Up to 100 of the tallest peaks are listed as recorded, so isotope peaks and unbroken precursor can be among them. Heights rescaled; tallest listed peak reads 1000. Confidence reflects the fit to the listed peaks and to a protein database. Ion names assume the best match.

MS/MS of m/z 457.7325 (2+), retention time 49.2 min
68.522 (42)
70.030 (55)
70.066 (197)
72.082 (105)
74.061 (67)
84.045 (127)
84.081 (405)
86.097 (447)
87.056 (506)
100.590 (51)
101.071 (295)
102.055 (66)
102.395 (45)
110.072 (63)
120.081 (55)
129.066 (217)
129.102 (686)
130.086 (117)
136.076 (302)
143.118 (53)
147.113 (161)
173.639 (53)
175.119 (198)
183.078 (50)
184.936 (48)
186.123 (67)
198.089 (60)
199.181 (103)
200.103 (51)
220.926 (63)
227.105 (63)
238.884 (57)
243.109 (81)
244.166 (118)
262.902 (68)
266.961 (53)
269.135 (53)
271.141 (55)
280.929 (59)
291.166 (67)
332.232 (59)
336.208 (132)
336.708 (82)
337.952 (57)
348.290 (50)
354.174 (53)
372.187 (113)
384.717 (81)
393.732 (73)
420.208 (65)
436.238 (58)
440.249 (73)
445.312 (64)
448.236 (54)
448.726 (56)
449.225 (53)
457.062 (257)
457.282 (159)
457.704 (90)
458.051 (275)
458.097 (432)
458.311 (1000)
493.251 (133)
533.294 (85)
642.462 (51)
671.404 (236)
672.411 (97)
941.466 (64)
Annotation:
a1 84.045
imm K-NH3 84.081
imm L/I 86.097
imm Q 101.071
imm E 102.055
y1-H2O 129.102
y1-NH3 130.086
y1 147.113
b2 183.078
y3 291.166
y4 420.208
parent-H2O 2+ 448.726
parent-H2O 2+ M+1 449.225
y5 533.294
Candidates:
1. [Gln->pyro-Glu]-QAAQIEGSK | 99%
Modified residues: cyclisation to pyroglutamate on the N-terminus
Calculated mass: 913.4505 Da
Mass error: -0.1 ppm
Share of listed intensity explained: 28%
Backbone bonds with an ion: 5 of 8
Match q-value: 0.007
Protein's organism: Staphylococcus aureus
Neutral mass: 913.450 Da
Residues whose order the peaks leave open: Q1-A2, A3-Q4, G7-S8

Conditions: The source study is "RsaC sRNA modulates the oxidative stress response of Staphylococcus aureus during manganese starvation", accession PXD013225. Sample species: Staphylococcus aureus. The protease here was trypsin.